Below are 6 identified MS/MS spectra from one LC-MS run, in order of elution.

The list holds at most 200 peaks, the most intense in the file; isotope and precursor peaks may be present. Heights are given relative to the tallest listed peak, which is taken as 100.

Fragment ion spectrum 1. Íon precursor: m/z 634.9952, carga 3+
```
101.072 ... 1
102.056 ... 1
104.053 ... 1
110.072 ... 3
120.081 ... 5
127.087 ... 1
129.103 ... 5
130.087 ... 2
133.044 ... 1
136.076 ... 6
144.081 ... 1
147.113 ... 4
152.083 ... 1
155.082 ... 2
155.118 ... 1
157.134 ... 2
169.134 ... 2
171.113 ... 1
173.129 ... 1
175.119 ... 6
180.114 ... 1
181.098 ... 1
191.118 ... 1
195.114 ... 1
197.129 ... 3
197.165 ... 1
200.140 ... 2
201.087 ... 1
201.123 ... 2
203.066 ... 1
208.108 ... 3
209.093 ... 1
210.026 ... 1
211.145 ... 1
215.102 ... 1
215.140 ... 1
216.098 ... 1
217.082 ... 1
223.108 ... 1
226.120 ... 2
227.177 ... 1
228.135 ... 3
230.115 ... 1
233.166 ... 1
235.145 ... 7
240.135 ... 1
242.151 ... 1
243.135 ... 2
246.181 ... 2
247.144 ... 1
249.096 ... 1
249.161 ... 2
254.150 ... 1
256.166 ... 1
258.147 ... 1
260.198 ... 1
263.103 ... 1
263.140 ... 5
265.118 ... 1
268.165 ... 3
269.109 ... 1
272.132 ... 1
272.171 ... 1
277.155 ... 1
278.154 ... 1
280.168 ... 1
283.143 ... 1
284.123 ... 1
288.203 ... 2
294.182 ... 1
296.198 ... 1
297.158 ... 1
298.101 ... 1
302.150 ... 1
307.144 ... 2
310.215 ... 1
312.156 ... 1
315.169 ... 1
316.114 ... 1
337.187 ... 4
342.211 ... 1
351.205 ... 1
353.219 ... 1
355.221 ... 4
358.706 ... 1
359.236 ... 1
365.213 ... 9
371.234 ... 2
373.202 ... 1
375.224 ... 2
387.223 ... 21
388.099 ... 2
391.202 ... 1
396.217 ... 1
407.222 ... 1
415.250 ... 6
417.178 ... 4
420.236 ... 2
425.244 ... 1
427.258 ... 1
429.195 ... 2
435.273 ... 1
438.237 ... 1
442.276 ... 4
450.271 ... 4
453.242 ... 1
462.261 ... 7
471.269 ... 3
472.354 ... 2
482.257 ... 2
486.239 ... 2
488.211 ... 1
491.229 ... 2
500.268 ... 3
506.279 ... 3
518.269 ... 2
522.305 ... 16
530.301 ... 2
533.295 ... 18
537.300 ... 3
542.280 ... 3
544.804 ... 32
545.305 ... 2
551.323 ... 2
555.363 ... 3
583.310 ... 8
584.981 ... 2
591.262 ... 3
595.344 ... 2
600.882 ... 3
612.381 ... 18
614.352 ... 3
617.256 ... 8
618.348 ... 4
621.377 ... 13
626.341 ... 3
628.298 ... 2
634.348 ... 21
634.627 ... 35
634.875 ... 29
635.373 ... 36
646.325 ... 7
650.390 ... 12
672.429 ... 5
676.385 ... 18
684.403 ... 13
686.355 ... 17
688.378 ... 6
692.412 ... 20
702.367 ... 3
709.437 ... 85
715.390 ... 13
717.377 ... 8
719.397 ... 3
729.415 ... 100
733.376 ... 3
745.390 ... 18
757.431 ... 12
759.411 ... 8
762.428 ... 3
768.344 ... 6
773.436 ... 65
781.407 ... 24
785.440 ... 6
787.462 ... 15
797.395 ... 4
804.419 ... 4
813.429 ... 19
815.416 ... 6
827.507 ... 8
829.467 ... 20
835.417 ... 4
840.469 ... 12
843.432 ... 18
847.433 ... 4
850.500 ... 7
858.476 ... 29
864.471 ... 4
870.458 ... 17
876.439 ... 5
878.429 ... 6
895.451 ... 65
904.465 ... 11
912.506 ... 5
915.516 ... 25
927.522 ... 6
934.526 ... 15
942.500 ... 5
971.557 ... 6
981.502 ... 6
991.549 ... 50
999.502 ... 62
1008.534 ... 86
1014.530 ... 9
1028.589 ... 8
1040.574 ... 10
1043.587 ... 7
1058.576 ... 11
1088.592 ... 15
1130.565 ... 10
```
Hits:
  KEIELAEGEMPGLM[Oxidation]ALR - almost certain
Mods: oxidation on M14; Elemental formula: C81H139N21O27S2; Precursor mass error: +2.5 ppm
Assigned peaks: 102.056 (imm E) | 104.053 (imm M) | 175.119 (y(1)) | 240.135 (b(2)-18) | 258.147 (b(2)) | 288.203 (y(2)) | 342.211 (y(3)-17) | 353.219 (b(3)-18) | 355.221 (y(7)-64^2) | 359.236 (y(3)) | 371.234 (b(3)) | 387.223 (y(7)^2) | 407.222 (b(7)^2) | 442.276 (y(4)-64) | 482.257 (b(4)-18) | 500.268 (b(4)) | 506.279 (y(4)) | 555.363 (y(5)-64) | 595.344 (b(5)-18) | 612.381 (y(6)-64) | 676.385 (y(6)) | 684.403 (b(6)) | 702.367 (y(13)^2) | 709.437 (y(7)-64) | 773.436 (y(7)) | 785.440 (a(7)) | 813.429 (b(7)) | 870.458 (b(8)) | 904.465 (y(8)) | 981.502 (b(9)-18) | 999.502 (b(9)) | 1130.565 (b(10))

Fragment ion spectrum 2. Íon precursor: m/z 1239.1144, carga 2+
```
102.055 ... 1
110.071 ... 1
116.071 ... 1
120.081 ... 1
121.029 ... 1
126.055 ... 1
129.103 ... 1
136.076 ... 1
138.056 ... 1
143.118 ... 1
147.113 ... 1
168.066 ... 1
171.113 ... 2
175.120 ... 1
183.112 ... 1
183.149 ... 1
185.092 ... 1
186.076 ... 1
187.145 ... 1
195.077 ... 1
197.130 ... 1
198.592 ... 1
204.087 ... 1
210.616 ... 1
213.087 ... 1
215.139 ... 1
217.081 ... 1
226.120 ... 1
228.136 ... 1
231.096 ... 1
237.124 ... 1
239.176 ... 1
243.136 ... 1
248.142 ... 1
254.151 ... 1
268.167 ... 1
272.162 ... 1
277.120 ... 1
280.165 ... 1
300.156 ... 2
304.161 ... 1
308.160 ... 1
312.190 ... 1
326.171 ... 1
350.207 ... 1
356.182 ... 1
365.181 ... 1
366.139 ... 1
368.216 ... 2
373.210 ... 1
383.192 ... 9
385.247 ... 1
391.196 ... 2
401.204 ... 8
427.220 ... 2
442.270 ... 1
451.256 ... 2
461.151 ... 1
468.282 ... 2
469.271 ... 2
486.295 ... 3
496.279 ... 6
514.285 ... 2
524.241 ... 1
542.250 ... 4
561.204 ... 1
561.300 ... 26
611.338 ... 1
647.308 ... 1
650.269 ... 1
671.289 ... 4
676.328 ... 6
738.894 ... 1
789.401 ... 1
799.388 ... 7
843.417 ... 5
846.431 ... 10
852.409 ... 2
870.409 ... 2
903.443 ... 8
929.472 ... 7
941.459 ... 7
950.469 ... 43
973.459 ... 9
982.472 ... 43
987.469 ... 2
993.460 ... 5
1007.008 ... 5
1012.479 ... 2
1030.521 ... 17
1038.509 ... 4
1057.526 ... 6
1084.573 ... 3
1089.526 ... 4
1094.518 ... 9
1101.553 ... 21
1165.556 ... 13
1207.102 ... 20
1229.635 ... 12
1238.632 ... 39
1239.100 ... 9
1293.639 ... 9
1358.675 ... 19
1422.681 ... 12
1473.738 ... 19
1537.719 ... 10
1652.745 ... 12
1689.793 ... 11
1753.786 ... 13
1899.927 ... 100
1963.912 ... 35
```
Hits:
  GLETLPLTDDEKATM[Oxidation]GLDGLSER - almost certain
Mods: oxidation on M15; Elemental formula: C103H173N27O41S; Precursor mass error: +5.6 ppm; Protein match: Fructose-bisphosphate aldolase 1 (ald-1, Q8I8I2)
Assigned peaks: 102.055 (imm E) | 143.118 (a(2)) | 171.113 (b(2)) | 175.120 (y(1)) | 187.145 (internal TL-28) | 197.130 (internal TL-18) | 213.087 (internal ET-18) | 215.139 (internal TL) | 217.081 (internal TD) | 231.096 (internal ET) | 243.136 (internal LE) | 272.162 (a(3)) | 300.156 (b(3)) | 304.161 (y(2)) | 312.190 (internal TLP) | 373.210 (a(4)) | 383.192 (b(4)-18) | 391.196 (y(3)) | 401.204 (b(4)) | 427.220 (internal PLTD) | 461.151 (internal TDDE) | 486.295 (a(5)) | 496.279 (b(5)-18) | 514.285 (b(5)) | 542.250 (internal PLTDD) | 561.300 (y(5)) | 611.338 (b(6)) | 671.289 (internal PLTDDE) | 676.328 (y(6)) | 789.401 (y(7)) | 846.431 (y(8)) | 929.472 (y(9)-64) | 950.469 (y(18)-64^2) | 973.459 (y(18)-18^2) | 982.472 (y(18)^2) | 987.469 (b(19)^2) | 993.460 (y(9)) | 1030.521 (y(10)-64) | 1089.526 (y(20)^2) | 1094.518 (y(10)) | 1101.553 (y(11)-64) | 1165.556 (y(11)) | 1207.102 (precursor-64^2) | 1293.639 (y(12)) | 1422.681 (y(13)) | 1537.719 (y(14)) | 1652.745 (y(15)) | 1689.793 (y(16)-64) | 1753.786 (y(16)) | 1899.927 (b(18)-17) | 1963.912 (y(18))

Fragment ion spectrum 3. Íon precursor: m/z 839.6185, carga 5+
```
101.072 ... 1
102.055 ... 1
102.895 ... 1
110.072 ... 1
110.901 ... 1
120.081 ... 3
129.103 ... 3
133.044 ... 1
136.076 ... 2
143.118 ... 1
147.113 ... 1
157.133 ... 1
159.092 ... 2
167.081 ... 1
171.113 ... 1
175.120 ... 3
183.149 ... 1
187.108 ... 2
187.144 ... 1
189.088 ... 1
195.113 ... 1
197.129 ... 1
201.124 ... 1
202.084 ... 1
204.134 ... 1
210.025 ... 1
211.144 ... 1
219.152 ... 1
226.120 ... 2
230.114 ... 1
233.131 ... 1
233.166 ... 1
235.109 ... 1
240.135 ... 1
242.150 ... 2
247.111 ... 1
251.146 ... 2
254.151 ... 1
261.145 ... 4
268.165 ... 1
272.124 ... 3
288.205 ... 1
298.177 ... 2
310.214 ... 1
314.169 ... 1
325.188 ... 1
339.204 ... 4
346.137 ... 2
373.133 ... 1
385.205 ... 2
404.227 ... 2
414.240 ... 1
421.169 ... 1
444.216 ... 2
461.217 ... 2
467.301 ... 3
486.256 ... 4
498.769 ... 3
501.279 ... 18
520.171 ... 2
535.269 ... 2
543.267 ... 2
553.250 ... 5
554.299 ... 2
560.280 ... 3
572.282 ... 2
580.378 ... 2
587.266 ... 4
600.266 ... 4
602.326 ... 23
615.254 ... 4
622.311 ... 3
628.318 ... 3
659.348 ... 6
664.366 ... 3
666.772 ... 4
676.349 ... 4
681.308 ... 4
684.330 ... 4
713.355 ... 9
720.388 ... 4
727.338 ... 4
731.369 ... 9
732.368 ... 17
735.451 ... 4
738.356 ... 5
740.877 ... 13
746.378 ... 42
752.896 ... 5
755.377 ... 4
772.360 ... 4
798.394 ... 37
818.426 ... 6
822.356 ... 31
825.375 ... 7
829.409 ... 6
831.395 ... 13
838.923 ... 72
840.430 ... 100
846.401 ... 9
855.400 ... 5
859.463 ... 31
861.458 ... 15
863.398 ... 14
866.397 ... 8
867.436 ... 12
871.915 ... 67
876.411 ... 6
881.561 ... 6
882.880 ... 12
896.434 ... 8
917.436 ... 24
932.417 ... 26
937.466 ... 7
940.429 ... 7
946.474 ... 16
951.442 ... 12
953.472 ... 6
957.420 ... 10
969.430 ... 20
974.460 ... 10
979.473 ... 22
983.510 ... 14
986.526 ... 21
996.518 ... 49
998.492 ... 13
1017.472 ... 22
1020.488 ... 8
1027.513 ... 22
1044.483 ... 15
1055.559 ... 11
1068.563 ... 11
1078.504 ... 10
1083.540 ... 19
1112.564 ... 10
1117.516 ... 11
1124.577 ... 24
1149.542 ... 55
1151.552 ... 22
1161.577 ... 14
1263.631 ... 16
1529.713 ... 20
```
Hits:
  ESFNHPQFQTDVVKPLQLETIM[Oxidation]DQEVQHLSGGELQR - highly likely
Mods: oxidation on M22; Elemental formula: C182H285N51O61S; Precursor mass error: +1.7 ppm; Protein match: ABC transporter, putative (BN1205_037500, B9Q0D3)
Assigned peaks: 101.072 (imm Q) | 102.055 (a(1)) | 110.072 (imm H) | 120.081 (imm F) | 175.120 (y(1)) | 183.149 (internal PL-28) | 189.088 (a(2)) | 201.124 (internal LS) | 202.084 (internal SGG) | 211.144 (internal PL) | 226.120 (internal PQ) | 230.114 (internal QT) | 235.109 (internal SF) | 242.150 (internal LQ) | 314.169 (internal DVV) | 339.204 (internal PLQ) | 346.137 (b(3)-18) | 373.133 (internal DQE) | 467.301 (internal KPLQ) | 498.769 (y(9)^2) | 520.171 (internal M[Oxidation]DQE) | 600.266 (b(10)-17^2) | 602.326 (y(5)) | 615.254 (b(5)) | 659.348 (y(6)) | 732.368 (y(13)-17^2) | 740.877 (y(13)^2) | 746.378 (y(7)) | 798.394 (y(14)^2) | 822.356 (b(7)-18) | 829.409 (b(14)^2) | 859.463 (y(8)) | 863.398 (y(15)-17^2) | 871.915 (y(15)^2) | 969.430 (b(8)-18) | 996.518 (y(9)) | 998.492 (b(17)^2) | 1124.577 (y(10)) | 1161.577 (y(30)^3) | 1529.713 (b(13))

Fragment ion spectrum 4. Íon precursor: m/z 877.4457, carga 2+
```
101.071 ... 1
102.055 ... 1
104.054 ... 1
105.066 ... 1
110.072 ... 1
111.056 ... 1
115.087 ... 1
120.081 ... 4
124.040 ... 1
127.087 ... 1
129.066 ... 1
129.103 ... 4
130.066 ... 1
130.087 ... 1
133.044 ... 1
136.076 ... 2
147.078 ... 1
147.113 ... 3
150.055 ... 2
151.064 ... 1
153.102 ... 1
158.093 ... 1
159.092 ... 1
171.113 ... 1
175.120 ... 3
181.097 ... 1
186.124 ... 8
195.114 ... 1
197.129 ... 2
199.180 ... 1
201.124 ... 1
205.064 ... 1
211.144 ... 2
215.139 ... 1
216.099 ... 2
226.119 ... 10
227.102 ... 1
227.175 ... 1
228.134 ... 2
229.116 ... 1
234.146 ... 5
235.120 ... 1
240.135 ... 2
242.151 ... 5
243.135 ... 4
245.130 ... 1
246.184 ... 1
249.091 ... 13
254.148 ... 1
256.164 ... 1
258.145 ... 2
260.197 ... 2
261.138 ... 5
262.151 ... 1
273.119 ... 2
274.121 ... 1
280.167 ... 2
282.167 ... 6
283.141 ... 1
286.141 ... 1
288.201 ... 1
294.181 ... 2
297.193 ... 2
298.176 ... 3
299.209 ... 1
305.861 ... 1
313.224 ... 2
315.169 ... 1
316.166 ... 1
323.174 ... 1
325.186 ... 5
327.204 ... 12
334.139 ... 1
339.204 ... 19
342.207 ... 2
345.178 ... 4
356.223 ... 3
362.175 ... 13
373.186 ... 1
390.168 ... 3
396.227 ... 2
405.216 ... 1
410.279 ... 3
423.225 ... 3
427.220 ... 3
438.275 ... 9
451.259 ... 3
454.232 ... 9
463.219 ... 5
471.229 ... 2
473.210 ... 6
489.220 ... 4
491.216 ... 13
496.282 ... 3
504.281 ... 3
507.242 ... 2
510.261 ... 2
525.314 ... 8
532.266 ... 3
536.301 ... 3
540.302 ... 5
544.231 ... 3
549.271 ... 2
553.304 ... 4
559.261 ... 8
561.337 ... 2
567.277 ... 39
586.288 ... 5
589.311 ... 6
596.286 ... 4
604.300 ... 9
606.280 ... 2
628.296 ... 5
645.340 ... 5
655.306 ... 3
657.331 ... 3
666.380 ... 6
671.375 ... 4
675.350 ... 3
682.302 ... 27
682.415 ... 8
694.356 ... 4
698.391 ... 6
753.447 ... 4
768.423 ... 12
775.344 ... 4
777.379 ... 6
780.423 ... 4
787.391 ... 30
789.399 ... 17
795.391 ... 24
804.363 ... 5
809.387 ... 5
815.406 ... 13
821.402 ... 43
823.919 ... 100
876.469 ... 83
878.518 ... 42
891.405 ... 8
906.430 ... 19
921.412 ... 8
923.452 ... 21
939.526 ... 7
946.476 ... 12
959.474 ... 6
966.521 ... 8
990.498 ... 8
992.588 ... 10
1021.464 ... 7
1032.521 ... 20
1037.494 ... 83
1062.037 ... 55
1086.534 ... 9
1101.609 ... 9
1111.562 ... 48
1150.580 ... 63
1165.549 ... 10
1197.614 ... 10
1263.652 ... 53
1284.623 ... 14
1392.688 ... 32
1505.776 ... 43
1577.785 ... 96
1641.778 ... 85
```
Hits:
  TM[Oxidation]LELLNQLDGFESK - highly likely
Mods: oxidation on M2; Elemental formula: C76H124N18O27S; Precursor mass error: +9.4 ppm; Protein match: 26S proteasome regulatory subunit 4 homolog (BN1205_085800, B9Q1S5)
Assigned peaks: 101.071 (imm Q) | 102.055 (imm E) | 104.054 (imm M) | 120.081 (imm F) | 129.103 (y(1)-18) | 130.087 (y(1)-17) | 147.113 (y(1)) | 234.146 (y(2)) | 249.091 (b(2)) | 286.141 (internal LDG) | 298.176 (b(3)-64) | 334.139 (internal GFE) | 345.178 (y(3)-18) | 362.175 (b(3)) | 390.168 (internal M[Oxidation]LE) | 427.220 (b(4)-64) | 473.210 (b(4)-18) | 491.216 (b(4)) | 510.261 (y(4)) | 540.302 (b(5)-64) | 549.271 (y(5)-18) | 567.277 (y(5)) | 586.288 (b(5)-18) | 604.300 (b(5)) | 682.302 (y(6)) | 777.379 (y(7)-18) | 795.391 (y(7)) | 906.430 (y(8)-17) | 923.452 (y(8)) | 959.474 (b(8)) | 1037.494 (y(9)) | 1150.580 (y(10)) | 1263.652 (y(11)) | 1392.688 (y(12)) | 1505.776 (y(13))

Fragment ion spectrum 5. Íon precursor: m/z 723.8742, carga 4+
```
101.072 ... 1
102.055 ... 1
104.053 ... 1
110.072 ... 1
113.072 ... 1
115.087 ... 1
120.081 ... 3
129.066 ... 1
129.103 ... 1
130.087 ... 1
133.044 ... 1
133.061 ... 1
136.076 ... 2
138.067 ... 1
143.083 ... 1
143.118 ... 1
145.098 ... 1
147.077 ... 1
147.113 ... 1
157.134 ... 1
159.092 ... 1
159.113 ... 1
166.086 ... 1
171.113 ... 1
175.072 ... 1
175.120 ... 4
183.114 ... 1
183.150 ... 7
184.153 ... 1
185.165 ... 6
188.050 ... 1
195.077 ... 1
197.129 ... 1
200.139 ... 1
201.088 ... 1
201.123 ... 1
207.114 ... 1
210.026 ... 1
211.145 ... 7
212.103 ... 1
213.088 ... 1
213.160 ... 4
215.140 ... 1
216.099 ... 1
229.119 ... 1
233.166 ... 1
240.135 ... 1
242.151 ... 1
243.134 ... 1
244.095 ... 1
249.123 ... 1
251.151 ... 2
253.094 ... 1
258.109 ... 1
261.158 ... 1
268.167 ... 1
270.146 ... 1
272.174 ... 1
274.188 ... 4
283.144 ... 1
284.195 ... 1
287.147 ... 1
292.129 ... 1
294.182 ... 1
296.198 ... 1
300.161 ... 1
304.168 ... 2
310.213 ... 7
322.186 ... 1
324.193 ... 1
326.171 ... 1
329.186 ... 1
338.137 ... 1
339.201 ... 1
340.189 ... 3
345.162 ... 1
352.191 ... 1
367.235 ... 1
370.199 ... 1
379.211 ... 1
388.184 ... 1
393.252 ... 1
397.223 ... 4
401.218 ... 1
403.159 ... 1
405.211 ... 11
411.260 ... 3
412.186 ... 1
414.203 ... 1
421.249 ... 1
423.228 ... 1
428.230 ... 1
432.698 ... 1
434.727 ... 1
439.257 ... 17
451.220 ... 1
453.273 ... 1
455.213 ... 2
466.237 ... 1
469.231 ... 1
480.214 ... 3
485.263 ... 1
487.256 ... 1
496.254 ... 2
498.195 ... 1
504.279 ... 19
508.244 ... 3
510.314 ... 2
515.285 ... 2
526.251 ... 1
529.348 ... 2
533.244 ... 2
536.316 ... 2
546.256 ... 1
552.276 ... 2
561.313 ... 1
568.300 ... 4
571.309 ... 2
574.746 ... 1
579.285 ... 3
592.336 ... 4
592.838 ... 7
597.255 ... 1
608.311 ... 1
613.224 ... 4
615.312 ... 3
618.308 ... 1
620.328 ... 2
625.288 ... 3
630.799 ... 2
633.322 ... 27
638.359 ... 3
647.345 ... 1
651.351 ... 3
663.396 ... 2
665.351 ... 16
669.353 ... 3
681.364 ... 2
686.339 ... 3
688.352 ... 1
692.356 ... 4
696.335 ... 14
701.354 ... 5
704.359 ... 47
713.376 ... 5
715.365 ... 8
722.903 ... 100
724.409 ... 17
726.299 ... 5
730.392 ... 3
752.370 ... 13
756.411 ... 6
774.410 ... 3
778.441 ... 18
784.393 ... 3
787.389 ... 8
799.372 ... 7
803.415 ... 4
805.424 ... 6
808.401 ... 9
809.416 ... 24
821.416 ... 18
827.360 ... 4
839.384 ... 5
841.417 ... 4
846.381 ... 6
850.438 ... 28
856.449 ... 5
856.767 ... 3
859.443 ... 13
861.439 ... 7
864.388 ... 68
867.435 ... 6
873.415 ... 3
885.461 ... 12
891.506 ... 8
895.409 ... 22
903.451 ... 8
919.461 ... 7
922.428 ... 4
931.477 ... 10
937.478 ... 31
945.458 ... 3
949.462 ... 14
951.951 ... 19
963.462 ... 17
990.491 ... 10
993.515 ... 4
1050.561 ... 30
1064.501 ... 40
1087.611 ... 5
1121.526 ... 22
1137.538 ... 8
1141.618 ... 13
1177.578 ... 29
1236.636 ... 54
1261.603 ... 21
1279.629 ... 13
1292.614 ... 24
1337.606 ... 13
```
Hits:
  LVPIVEPEILTDGSHDITVC[Carbamidomethyl]AEVTER - almost certain
Mods: carbamidomethylation on C20; Elemental formula: C125H206N32O44S; Precursor mass error: +3.1 ppm
Assigned peaks: 102.055 (imm E) | 110.072 (imm H) | 133.044 (imm C(cam)) | 175.120 (y(1)) | 185.165 (a(2)) | 213.160 (b(2)) | 310.213 (b(3)) | 326.171 (internal VEP) | 340.189 (internal PEI) | 388.184 (y(3)-17) | 405.211 (y(3)) | 432.698 (y(7)^2) | 439.257 (internal PIVE) | 453.273 (internal PEIL) | 455.213 (internal VEPE) | 469.231 (internal EPEI) | 487.256 (y(4)-17) | 504.279 (y(4)) | 615.312 (y(5)-18) | 633.322 (y(5)) | 665.351 (internal PIVEPE) | 704.359 (y(6)) | 846.381 (y(7)-18) | 864.388 (y(7)) | 895.409 (y(16)^2) | 945.458 (y(8)-18) | 951.951 (y(17)^2) | 963.462 (y(8)) | 1064.501 (y(9)) | 1121.526 (y(20)^2) | 1177.578 (y(10)) | 1292.614 (y(11))

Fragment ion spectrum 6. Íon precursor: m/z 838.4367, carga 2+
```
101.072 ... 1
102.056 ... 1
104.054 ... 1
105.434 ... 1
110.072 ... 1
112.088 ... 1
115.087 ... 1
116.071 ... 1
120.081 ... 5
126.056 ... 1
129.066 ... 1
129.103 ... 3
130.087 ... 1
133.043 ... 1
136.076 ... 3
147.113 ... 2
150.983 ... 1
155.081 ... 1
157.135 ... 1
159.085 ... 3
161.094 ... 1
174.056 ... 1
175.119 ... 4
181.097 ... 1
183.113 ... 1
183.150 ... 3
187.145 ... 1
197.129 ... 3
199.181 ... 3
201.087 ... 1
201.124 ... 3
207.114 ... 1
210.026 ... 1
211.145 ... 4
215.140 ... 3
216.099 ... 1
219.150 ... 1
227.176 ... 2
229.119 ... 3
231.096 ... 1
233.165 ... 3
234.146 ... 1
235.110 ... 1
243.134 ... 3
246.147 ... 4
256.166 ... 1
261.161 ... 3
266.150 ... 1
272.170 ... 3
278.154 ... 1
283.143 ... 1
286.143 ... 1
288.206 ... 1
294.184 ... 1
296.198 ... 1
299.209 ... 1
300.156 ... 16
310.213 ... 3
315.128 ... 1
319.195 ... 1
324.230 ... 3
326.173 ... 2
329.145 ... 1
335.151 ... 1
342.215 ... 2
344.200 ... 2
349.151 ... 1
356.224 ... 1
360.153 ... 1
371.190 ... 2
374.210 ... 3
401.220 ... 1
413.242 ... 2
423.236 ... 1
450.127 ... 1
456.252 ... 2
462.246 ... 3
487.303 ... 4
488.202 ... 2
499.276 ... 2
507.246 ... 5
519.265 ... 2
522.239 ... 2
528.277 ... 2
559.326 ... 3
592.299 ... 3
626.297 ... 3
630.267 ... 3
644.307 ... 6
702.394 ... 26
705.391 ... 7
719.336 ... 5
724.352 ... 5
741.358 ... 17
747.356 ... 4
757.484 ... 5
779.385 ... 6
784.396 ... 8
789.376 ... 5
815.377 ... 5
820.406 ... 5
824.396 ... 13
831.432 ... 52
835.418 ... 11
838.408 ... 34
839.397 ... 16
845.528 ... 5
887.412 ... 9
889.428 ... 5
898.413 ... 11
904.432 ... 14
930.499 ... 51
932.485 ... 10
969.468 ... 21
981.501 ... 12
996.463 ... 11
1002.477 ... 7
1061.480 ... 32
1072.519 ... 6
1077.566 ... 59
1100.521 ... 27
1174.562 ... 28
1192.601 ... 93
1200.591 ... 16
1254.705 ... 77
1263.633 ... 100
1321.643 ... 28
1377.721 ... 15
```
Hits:
  DALLADFVESQLQAR - almost certain
Mods: none; Elemental formula: C73H118N20O25; Precursor mass error: +0.7 ppm; Protein match: HEAT repeat-containing protein 1 (TGRH88_050540, A0A7J6JY25)
Assigned peaks: 101.072 (imm Q) | 102.056 (imm E) | 112.088 (imm R-17) | 120.081 (imm F) | 175.119 (y(1)) | 199.181 (internal LL-28) | 201.124 (internal VE-28) | 216.099 (internal SQ) | 227.176 (internal LL) | 229.119 (internal VE) | 300.156 (b(3)) | 374.210 (y(3)) | 413.242 (b(4)) | 487.303 (y(4)) | 702.394 (y(6)) | 831.432 (y(7)) | 930.499 (y(8)) | 1077.566 (y(9)) | 1192.601 (y(10)) | 1263.633 (y(11))

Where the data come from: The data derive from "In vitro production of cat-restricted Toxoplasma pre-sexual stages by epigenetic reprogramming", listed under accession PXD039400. The study covers Homo sapiens and Toxoplasma gondii RH. Experimental condition: strain: RH AP2XII-1 mAID / AP2XI-2 mAID; material: infected human foreskin fibroblast cells; genotype: AP2XII-1 and AP2XI-2 conditional double knockdown (auxin-inducible degron); treatment: indole-3-acetic acid (AP2 depletion); time: 48 h; medium: DMEM with 10% fetal bovine serum. Digested with trypsin. Instrument: Q Exactive HF.